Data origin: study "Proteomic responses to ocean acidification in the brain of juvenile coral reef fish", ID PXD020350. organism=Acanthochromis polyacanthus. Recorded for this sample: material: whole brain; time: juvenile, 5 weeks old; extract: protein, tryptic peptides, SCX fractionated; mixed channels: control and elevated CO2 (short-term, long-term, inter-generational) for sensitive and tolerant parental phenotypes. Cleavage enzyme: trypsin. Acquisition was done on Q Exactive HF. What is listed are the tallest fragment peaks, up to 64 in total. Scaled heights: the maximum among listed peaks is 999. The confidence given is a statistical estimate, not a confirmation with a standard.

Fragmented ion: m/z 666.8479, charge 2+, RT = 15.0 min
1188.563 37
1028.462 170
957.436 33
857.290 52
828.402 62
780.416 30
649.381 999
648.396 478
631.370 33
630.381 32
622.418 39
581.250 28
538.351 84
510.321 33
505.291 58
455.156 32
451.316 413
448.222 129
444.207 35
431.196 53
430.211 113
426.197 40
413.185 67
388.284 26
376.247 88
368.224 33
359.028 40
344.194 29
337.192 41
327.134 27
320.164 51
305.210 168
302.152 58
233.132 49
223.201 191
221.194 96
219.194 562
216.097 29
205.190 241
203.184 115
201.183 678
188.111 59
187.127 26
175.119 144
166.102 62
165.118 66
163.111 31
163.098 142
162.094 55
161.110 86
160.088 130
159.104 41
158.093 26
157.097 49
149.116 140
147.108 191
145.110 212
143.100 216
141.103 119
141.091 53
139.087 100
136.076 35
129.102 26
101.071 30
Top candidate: (+304.21)-AEFQYSQR
Confidence: strong
Modifications: an iTRAQ 8-plex tag on the N-terminus
Chemical formula: C52[13C]7H89N16[15N]O18
Theoretical neutral mass: 1331.6777 Da
Mass error: +2.7 ppm
Intensity explained: 9%
Backbone bonds with an ion: 4 of 7
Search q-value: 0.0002
Precursor neutral mass: 1331.681 Da
Explained peaks:
- y1+, 175.119
- y6+, 828.402
- y7+, 957.436
- b1+, 376.247
- b2+, 505.291
- b4+, 780.416
- y1-NH3+, 158.093
- Imm-Q, 101.071
- Imm-Y, 136.076
- intact tag, 305.210